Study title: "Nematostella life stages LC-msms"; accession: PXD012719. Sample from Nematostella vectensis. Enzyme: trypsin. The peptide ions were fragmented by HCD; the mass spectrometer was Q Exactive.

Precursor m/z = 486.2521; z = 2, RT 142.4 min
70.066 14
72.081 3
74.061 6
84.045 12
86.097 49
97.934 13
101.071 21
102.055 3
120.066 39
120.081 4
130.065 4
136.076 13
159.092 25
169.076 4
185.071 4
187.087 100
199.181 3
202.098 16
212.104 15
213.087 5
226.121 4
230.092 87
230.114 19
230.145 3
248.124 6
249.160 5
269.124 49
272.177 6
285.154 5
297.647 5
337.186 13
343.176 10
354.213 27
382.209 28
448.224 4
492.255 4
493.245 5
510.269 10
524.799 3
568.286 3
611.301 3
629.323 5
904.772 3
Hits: {"(+43.01)-WLPNGIQT": "90%"}
Modifications: carbamylation on the N-terminus
Chemical formula: C44H66N12O13
Calculated monoisotopic mass: 970.4872 Da
Mass error: +2.5 ppm
Share of listed intensity explained: 64%
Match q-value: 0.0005
Observed mass: 970.490 Da
Fragment matches:
ion	m/z
imm P	70.066
imm T	74.061
imm Q-NH3	84.045
imm L/I	86.097
imm Q	101.071
y1-H2O	102.055
y1	120.066
imm W	159.092
a1	202.098
internal PN	212.104
b1	230.092
y2-H2O	230.114
y2	248.124
internal PNG	269.124
internal NGI	285.154
b2	343.176
internal LPNG	382.209
internal PNGIQ	510.269
b5	611.301
y6	629.323